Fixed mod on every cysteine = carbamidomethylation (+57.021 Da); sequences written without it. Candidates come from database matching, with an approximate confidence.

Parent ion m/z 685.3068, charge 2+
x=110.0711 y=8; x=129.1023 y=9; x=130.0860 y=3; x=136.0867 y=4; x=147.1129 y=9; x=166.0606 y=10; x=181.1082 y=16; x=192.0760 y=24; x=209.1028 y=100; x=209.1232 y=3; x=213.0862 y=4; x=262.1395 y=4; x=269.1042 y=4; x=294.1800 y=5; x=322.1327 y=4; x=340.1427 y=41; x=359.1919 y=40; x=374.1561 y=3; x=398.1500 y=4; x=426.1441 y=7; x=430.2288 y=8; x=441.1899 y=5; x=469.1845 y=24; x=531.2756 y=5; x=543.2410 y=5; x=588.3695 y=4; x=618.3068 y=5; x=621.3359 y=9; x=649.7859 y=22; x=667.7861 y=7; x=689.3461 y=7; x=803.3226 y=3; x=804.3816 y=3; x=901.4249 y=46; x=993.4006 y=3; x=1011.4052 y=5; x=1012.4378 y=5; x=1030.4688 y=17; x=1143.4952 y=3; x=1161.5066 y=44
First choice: AHMEPDASTAPDK (0.99)
Formula: C56H88N16O22S
Precursor error: +0.8 ppm
Matched intensity: 82%
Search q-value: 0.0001
Protein: Uncharacterized protein (AXG93_1847s1310, A0A176VFI7)
Residues: 79-91
Species: Marchantia polymorpha
Order not fixed by the main ion series: P5-D6
Labelled peaks:
110.0711 immonium H
129.1023 y1-18
130.0860 y1-17
147.1129 y1
181.1082 a2
209.1028 b2
213.0862 int(PD)
262.1395 y2
269.1042 int(HM)
322.1327 b3-18
340.1427 b3
359.1919 y3
398.1500 int(HME)
430.2288 y4
441.1899 a4
469.1845 b4
531.2756 y5
543.2410 int(PDASTA)
618.3068 y6
649.7859 y12^2+
689.3461 y7
901.4249 y9
993.4006 b10-18
1030.4688 y10
1143.4952 y11-18
1161.5066 y11

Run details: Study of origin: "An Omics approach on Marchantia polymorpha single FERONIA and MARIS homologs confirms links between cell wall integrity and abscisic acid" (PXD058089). Taxonomy: Marchantia polymorpha. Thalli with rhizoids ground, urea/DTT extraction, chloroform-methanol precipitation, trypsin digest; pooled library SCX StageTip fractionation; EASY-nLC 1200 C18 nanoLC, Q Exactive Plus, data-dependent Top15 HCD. Sample conditions: run type: fraction series; material: thallus with rhizoids; pooled conditions: Tak-1, Tak-2, Mpfer-1, Mpmri-1; extract: strong cation exchange fractionation; fraction: SCX fraction 6. Proteins were subjected to digestion with trypsin. How were the spectra acquired? On Q Exactive Plus, using HCD.